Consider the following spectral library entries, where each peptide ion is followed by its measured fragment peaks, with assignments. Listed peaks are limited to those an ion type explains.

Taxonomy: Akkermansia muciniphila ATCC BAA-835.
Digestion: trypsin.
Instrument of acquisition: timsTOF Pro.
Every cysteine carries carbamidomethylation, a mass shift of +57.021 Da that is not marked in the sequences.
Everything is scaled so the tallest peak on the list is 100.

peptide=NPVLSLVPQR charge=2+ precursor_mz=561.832
195.074 2 b2-NH3
283.176 5 a3
293.161 5 b3-H2O
294.144 15 b3-NH3
310.212 2 int. PVL
311.171 29 b3
383.204 7 y3-NH3
400.229 41 y3
424.255 10 b4
493.275 6 b5-H2O
494.259 2 b5-NH3
499.296 29 y4
511.291 4 b5
552.826 8 precursor-H2O 2+
553.319 6 precursor-NH3 2+
606.362 2 b6-H2O
607.347 2 b6-NH3
612.381 30 y5
624.367 4 b6
681.405 2 y6-H2O
699.412 100 y6
794.488 3 y7-H2O
812.495 84 y7
911.565 19 y8
1008.617 20 y9
ID confidence: 0.99

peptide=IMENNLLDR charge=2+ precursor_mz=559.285
217.137 14 a2
245.132 6 b2
261.090 2 int. ME
290.146 7 y2
340.126 3 int. ENN-H2O
358.134 3 int. ENN
374.175 4 b3
403.229 22 y3
437.224 4 y7 2+
488.214 2 b4
489.174 3 int. MENN
493.736 2 y8-H2O 2+
494.234 3 y8-NH3 2+
516.313 10 y4
602.257 4 b5
630.356 19 y5
715.342 3 b6
727.369 4 y6-NH3
744.397 47 y6
856.408 9 y7-NH3
873.440 100 y7
987.456 4 y8-NH3
1004.480 56 y8
1117.563 22 precursor
ID confidence: 0.99

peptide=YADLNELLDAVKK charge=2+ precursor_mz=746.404
275.207 1 y2
350.133 6 b3
445.312 2 y4
463.217 2 b4
506.781 1 y9-NH3 2+
560.338 4 y5
571.839 4 y10 2+
577.256 3 b5
656.354 1 y12-NH3 2+
664.869 4 y12 2+
673.424 2 y6
689.276 1 b6-NH3
706.301 1 b6
786.508 3 y7
898.532 1 y8-NH3
915.552 1 y8
1029.580 2 y9
1257.707 1 y11
1491.798 100 precursor
ID confidence: 0.99

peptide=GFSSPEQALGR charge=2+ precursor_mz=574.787
274.120 4 b3-H2O
292.130 3 b3
328.199 2 y3-NH3
345.223 9 y3
355.158 2 int. PEQ
361.151 10 b4-H2O
416.261 4 y4
463.739 3 y9-H2O 2+
537.276 2 y10-H2O 2+
539.281 3 int. PEQAL
544.321 11 y5
673.357 10 y6
770.413 100 y7
839.439 6 y8-H2O
857.444 23 y8
926.464 4 y9-H2O
944.474 25 y9
1148.571 7 precursor
ID confidence: 0.99